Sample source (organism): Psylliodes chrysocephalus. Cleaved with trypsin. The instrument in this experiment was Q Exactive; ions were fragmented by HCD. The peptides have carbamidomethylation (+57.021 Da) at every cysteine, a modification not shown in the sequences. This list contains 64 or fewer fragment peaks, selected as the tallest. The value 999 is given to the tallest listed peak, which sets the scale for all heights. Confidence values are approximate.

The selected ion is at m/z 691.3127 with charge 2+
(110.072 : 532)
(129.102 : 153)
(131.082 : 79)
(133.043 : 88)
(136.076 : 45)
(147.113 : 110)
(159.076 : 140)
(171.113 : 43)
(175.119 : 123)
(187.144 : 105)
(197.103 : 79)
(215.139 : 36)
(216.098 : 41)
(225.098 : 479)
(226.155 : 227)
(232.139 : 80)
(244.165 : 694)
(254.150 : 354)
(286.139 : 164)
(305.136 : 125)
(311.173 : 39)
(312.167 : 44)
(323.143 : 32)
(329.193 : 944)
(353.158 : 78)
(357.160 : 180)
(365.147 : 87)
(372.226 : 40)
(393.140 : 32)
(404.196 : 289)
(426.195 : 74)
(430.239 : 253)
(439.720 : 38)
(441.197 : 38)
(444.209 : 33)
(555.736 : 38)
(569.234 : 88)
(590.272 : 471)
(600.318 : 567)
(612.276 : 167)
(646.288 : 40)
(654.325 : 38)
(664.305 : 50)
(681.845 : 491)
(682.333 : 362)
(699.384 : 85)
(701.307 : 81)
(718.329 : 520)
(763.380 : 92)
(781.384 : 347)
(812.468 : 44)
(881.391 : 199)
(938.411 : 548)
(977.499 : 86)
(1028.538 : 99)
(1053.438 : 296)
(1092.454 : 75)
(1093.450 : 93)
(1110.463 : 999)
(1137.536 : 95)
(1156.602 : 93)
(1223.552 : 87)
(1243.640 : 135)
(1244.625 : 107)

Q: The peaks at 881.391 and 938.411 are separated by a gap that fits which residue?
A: gap=57.020; residue=glycine (G); residue mass=57.021

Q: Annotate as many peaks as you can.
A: 175.119 (y1); 232.139 (y2); 329.193 (y3); 430.239 (y4); 590.272 (y5); 718.329 (y6); 881.391 (y7); 441.197 (y7 2+); 938.411 (y8); 1110.463 (y10); 555.736 (y10 2+); 1223.552 (y11); 612.276 (y11 2+); 159.076 (b2); 444.209 (b5); 664.305 (b7); 1053.438 (b10); 312.167 (y3-NH3); 701.307 (y6-NH3); 1092.454 (y10-H2O); 1093.450 (y10-NH3); 254.150 (b3-H2O); 311.173 (b4-H2O); 426.195 (b5-H2O); 646.288 (b7-H2O); 131.082 (a2); 244.165 (a3); 171.113 (int. IG); 187.144 (int. TI-CO); 215.139 (int. TI); 286.139 (int. IGD); 393.140 (int. GDGY); 133.043 (imm C(cam)); 136.076 (imm Y)

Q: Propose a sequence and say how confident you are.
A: GTIGDGYQCTPGR (confidence 99%)

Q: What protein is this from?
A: Cartilage oligomeric matrix protein (PSYICH_LOCUS14746, A0A9P0D3E7), residues 329 to 341.

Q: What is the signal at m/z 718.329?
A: Identity of m/z 718.329: y6 - the last 6 residues (QCTPGR), charge 1+.

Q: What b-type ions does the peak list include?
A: b2, b5, b7 and b10.